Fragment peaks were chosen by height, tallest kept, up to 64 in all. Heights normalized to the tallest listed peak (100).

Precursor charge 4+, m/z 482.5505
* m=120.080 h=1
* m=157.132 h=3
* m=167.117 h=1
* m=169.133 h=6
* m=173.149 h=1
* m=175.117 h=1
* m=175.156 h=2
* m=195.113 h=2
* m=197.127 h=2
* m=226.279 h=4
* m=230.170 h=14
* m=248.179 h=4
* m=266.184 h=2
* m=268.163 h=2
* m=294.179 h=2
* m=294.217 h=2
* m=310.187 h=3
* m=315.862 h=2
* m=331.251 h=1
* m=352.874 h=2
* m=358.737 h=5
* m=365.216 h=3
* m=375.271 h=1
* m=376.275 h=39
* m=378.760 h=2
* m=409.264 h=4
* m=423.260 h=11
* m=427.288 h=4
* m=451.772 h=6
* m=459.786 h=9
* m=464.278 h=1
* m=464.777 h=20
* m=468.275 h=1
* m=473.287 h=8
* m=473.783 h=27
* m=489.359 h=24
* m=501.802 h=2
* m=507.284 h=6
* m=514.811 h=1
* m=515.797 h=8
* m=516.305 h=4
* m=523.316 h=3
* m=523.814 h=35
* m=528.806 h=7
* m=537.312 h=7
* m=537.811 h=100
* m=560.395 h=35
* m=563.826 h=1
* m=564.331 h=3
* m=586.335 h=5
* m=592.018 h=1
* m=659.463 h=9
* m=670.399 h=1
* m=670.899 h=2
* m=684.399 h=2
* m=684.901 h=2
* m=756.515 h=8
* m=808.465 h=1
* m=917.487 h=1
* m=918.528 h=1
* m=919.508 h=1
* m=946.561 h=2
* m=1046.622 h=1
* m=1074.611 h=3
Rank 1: (+229.16)-K(+229.16)EETQPPVALK(+229.16) (near certain)
Molecular formula: C79[13C]12H154N17[15N]3O24
Precursor mass error: -1.5 ppm
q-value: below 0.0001
Order not shown by the fragments: none
Marked peaks: 167.117 = int. PP-CO, 169.133 = int. PV-CO, 195.113 = int. PP, 197.127 = int. PV, 230.170 = whole tag, 268.163 = int. PVA, 294.179 = int. PPV, 294.217 = b1++, 358.737 = b2++, 365.216 = int. PPVA, 376.275 = y1, 378.760 = y5++, 423.260 = b3++, 427.288 = y6++, 464.777 = b4-H2O++, 473.783 = b4++, 489.359 = y2, 528.806 = b5-H2O++, 537.811 = b5++, 560.395 = y3, 586.335 = b6++, 659.463 = y4, 684.399 = b8++, 684.901 = b8++ M+1, 756.515 = y5, 946.561 = b4, 1046.622 = a5, 1074.611 = b5

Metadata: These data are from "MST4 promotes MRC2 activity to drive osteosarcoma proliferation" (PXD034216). Source organism: Homo sapiens. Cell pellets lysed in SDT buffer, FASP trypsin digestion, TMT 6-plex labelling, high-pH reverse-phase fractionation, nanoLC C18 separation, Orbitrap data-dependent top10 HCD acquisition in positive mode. Sample conditions: strain: SaOS-2; material: osteosarcoma cells; tmt mix: MST4 overexpression and empty vector control, three replicates each. Peptides were generated by digestion with trypsin. Instrument: Orbitrap Fusion (fragmentation by HCD).